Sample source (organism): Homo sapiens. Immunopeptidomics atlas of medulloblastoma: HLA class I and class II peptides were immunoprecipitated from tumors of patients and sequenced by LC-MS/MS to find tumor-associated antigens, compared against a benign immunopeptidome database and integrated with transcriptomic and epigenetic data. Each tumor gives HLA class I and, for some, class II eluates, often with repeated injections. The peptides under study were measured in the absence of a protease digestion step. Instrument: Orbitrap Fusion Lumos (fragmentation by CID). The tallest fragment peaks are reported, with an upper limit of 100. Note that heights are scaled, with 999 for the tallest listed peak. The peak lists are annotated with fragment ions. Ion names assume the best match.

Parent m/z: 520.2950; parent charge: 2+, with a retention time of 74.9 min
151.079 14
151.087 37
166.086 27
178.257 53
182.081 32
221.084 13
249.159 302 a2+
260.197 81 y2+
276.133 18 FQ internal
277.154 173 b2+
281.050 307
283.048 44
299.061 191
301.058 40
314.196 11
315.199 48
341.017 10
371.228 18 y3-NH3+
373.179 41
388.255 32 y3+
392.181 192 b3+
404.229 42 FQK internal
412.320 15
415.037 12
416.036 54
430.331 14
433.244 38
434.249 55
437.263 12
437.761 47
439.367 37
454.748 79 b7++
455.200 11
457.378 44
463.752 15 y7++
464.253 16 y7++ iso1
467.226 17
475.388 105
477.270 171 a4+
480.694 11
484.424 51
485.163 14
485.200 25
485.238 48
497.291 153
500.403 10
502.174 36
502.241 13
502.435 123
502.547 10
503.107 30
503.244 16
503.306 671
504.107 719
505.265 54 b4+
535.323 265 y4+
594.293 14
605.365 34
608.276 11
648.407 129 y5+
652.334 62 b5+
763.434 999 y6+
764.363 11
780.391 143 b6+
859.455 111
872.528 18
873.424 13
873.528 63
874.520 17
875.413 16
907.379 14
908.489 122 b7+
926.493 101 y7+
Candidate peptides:
#1 IYDIFQKL, 99%
Theoretical neutral mass: 1038.5750 Da
Mass error: +0.4 ppm
Bond coverage: 7 of 7
Protein match: Eukaryotic initiation factor 4A-I (EIF4A1, P60842)
Location: 196-203
Organism: Homo sapiens
Measured neutral mass: 1038.575 Da